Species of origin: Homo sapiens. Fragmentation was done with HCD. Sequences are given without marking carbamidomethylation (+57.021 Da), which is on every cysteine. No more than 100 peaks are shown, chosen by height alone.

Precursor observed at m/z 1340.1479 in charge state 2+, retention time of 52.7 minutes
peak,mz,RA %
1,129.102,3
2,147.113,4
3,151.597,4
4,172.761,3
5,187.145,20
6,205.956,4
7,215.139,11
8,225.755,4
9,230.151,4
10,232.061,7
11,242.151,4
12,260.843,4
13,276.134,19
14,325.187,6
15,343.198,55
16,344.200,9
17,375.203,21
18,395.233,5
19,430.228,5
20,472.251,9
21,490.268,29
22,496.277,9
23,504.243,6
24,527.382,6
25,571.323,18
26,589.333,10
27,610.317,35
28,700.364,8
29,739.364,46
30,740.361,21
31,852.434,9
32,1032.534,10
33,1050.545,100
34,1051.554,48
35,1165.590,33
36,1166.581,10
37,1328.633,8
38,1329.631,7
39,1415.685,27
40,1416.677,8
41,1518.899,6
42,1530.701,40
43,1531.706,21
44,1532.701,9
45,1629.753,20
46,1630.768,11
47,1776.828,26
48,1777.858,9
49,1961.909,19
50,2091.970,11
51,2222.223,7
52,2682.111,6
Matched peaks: y1 +K at 147.113, y3 +FT at 395.233, y4 +T at 496.277, y5 +N at 610.317, y6 +E at 739.364, y7 +I at 852.434, y10 +DPT at 1165.590, y11 +Y at 1328.633, y12 +S at 1415.685, y13 +D at 1530.701, y15 +FV at 1776.828, y17 +GQ at 1961.909, b2 +TI at 215.139, b3 +Q at 343.198, b4 +F at 490.268, b5 +V at 589.333, b9 at 1050.545, b14 at 1629.753, y1-H2O at 129.102, y2-H2O at 230.151, b3-H2O at 325.187, b4-H2O at 472.251, b5-H2O at 571.323, b6-H2O at 700.364, b9-H2O at 1032.534, a2 at 187.145, internal-IQ at 242.151, internal-QF at 276.134, internal-QFV at 375.203, internal-QFVE at 504.243, b3 isotope at 344.200, y6 isotope at 740.361, b9 isotope at 1051.554, y11 isotope at 1329.631, y12 isotope at 1416.677, y13 isotope at 1531.706, y13 2nd isotope at 1532.701, b14 isotope at 1630.768
Candidates, best first:
  TIQFVEGQFVDSYDPTIENTFTK [0.99]
Formula: C122H179N27O41
Theoretical neutral mass: 2678.2752 Da
Error: +2.3 ppm
Explained intensity: 90%
Bonds covered: 18 of 22
Neutral mass: 2678.281 Da
Order not fixed by the main ion series: T1-I2, G7-Q8, P15-T16, F21-T22